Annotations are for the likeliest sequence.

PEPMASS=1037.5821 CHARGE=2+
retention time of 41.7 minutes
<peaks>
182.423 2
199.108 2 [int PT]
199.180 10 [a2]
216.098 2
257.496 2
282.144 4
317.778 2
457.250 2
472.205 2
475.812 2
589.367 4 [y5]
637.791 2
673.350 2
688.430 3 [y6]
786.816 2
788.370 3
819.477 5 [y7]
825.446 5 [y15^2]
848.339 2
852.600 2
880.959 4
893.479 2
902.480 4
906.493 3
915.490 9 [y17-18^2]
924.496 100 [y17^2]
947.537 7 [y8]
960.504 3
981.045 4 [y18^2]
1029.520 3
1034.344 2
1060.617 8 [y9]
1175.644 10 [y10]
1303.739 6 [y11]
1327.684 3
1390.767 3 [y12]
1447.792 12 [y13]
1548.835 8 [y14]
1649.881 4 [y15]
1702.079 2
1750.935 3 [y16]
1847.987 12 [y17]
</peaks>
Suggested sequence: IIPTTTGSKDLQMVSLTLR - near certain
Mods: none; Elemental formula: C90H160N24O29S; Theoretical neutral mass: 2073.1504 Da; Error: -0.4 ppm; Bonds covered: 14 of 18

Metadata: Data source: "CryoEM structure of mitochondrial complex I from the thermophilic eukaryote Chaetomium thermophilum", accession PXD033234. The sample is from Thermochaetoides thermophila. Sample conditions: material: purified mitochondrial complex I. Proteins were subjected to digestion with trypsin. Acquisition: HCD on Orbitrap Fusion Lumos.